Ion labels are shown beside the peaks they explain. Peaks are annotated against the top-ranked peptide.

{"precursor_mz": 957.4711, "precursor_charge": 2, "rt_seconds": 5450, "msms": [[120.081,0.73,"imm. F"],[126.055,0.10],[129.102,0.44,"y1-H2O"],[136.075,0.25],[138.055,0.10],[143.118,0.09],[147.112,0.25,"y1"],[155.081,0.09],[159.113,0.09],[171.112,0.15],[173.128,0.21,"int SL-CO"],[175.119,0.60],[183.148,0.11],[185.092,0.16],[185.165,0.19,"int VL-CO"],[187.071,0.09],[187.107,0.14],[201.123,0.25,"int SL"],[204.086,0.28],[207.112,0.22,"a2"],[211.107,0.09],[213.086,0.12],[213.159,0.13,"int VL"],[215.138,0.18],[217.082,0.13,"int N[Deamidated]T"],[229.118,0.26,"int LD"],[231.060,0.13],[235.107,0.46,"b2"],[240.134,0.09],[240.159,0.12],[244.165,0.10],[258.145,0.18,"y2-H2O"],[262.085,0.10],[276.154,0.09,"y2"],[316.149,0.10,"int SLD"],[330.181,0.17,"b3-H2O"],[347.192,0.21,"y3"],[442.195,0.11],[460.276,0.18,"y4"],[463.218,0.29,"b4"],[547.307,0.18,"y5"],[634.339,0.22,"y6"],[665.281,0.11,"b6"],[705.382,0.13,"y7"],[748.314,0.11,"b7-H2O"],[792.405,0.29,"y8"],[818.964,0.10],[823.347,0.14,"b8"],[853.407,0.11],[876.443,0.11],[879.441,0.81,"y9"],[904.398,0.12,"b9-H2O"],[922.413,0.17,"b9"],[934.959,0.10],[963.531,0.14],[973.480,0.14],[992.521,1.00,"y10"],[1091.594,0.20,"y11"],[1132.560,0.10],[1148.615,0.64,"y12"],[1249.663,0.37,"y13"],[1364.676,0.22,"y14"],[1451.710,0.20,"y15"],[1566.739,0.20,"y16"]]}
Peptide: FSLDSN[Deamidated]TGVLSSASSLAEK (very strong, 99%)
PTMs: deamidation on N6; Calculated monoisotopic mass: 1912.9266 Da; Bond coverage: 17 of 18; From protein: Protocadherin Fat 4 (FAT4, A0A2B4T2G2); Order taken from the database: F1-S2

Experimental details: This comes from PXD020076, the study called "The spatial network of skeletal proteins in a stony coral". Material from Stylophora pistillata was analysed. The sample: material: skeleton (cleaned skeletal powder); treatment: BS3 cross-linking; extract: EDTA-insoluble skeletal organic matrix. Protease used: trypsin. What were the spectra measured on? Q Exactive HF.